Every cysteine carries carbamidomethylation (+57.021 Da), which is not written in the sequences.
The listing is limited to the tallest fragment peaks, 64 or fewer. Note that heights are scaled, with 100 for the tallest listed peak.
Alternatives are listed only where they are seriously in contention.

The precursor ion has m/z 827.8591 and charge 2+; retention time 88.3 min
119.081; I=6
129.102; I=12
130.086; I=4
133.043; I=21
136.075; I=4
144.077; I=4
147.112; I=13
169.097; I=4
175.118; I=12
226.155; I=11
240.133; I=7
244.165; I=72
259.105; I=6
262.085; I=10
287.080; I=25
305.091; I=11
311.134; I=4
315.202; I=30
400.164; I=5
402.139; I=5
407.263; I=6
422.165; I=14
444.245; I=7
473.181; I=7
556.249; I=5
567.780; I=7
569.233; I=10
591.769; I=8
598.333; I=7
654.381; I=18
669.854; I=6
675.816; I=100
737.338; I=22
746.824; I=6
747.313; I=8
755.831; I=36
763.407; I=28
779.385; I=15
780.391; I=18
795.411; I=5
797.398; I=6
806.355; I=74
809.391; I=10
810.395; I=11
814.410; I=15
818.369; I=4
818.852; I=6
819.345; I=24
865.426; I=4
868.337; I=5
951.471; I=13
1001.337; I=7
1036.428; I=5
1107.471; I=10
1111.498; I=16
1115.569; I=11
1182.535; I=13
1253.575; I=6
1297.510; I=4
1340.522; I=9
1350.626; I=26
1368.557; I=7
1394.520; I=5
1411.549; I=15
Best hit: [Carbamyl]-TCPAACHCPLEAPK (prob. 0.99)
Precursor mass error: -1.5 ppm
Backbone bonds with an ion: 12 of 13
Observed mass: 1653.704 Da
Order not fixed by the main ion series: P9-L10
Assignments: 129.102 is y_1-H2O, 130.086 is y_1-NH3, 133.043 is Imm-C(cam), 147.112 is y_1, 169.097 is internal PA, 226.155 is y_2-H2O, 240.133 is internal PAA, 244.165 is y_2, 287.080 is b_2-H2O, 305.091 is b_2, 315.202 is y_3, 400.164 is internal CPAA, 402.139 is b_3, 444.245 is y_4, 473.181 is b_4, 556.249 is y_9(2+), 591.769 is y_10(2+), 654.381 is y_6, 675.816 is y_12(2+), 746.824 is y_13-H2O(2+), 747.313 is y_13-NH3(2+), 755.831 is y_13(2+), 814.410 is y_7, 818.852 is prec-H2O(2+), 819.345 is prec-NH3(2+), 951.471 is y_8, 1001.337 is b_8, 1111.498 is y_9, 1182.535 is y_10, 1253.575 is y_11, 1340.522 is b_11, 1350.626 is y_12, 1411.549 is b_12

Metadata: Sample organism: Homo sapiens. Experimental condition: material: cell line; strain: 59M. Fragmentation = HCD.